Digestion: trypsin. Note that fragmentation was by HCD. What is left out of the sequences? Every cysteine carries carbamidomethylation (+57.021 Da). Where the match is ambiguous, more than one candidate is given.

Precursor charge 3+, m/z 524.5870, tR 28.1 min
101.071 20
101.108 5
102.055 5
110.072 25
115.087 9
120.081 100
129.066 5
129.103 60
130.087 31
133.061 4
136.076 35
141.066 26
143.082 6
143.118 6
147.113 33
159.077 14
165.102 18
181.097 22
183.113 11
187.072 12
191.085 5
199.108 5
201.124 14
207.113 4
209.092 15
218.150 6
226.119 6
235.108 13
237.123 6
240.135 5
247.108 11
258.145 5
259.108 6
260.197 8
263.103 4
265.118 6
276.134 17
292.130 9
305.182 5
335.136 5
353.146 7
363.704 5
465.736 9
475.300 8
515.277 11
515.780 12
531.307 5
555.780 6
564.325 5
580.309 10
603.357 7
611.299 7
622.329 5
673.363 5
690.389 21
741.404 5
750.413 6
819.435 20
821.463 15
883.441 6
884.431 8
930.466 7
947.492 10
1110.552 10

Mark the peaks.
y1 +K at 147.11; y2 +A at 218.15; y4 +TR at 475.30; y5 +Q at 603.36; y6 +S at 690.39; y7 +E at 819.44; y8 +Q at 947.49; y9 +Y at 1110.55; y9^2 at 555.78; b2 +AD at 187.07; y1-H2O at 129.10; y1-NH3 at 130.09; y2-NH3 at 201.12; y6-NH3 at 673.36; y8-NH3 at 930.47; y8-NH3^2 at 465.74; y10-NH3^2 at 611.30; a2 at 159.08; internal-DF-CO at 235.11; internal-DF at 263.10; internal-FQ at 276.13; internal-QY at 292.13; immonium Q at 101.07; immonium K at 101.11; immonium E at 102.06; immonium F at 120.08; immonium Y at 136.08

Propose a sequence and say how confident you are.
* ADFQYQESQTRAK (0.99)